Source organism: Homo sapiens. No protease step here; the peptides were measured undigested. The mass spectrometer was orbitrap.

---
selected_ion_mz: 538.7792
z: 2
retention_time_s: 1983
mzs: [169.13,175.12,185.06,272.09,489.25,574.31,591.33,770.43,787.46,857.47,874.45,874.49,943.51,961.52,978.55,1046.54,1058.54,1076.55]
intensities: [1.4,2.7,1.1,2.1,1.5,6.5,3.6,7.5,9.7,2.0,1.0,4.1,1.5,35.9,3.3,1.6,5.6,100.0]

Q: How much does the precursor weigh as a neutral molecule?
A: In daltons, 1075.544, from (m/z − 1.00728) × 2.

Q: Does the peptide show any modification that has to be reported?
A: No.

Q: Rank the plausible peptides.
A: DSSPVPRYR
Chance of being right: 99%

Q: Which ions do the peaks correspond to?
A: 175.12 y1; 591.33 y4; 787.46 y6; 874.49 y7; 961.52 y8; 574.31 y4-NH3; 770.43 y6-NH3; 857.47 y7-NH3; 943.51 y8-H2O; 185.06 b2-H2O; 272.09 b3-H2O; 1076.55 p

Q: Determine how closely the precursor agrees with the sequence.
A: Compared with the calculated m/z (538.7778), the error amounts to +2.6 ppm.

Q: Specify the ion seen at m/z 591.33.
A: m/z 591.33: y4, the last 4 residues (PRYR), charge 1+.